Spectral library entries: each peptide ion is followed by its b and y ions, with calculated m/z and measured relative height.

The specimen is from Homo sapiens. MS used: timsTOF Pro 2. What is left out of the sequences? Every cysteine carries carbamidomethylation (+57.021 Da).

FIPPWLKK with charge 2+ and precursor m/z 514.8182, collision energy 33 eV
261.160;27 = b2
275.208;21 = y2
388.292;18 = y3
574.371;28 = y4
641.345;26 = b5
671.424;100 = y5
768.477;54 = y6
881.561;4 = y7

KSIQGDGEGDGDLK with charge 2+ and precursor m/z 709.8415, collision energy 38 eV
260.197;82 = y2
375.224;58 = y3
432.245;73 = y4
457.277;84 = b4
514.298;73 = b5
604.294;68 = y6
629.325;48 = b6
733.336;11 = y7
790.358;34 = y8
815.389;68 = b8
905.385;40 = y9
962.406;20 = y10
987.438;20 = b10
1090.465;72 = y11
1159.486;64 = b12
1203.549;66 = y12
1272.570;42 = b13
1290.581;100 = y13

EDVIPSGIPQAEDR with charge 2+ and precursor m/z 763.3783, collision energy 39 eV
245.077;57 = b2
344.145;100 = b3
457.229;43 = b4
698.336;37 = b7
715.337;24 = y6
885.442;53 = y8
972.474;14 = y9
1069.527;74 = y10

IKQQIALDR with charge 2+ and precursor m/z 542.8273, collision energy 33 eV
242.186;20 = b2
290.146;42 = y2
370.245;47 = b3
403.230;19 = y3
474.267;81 = y4
498.303;31 = b4
587.351;37 = y5
611.388;17 = b5
682.425;15 = b6
715.410;86 = y6
843.468;100 = y7
910.536;18 = b8
971.563;30 = y8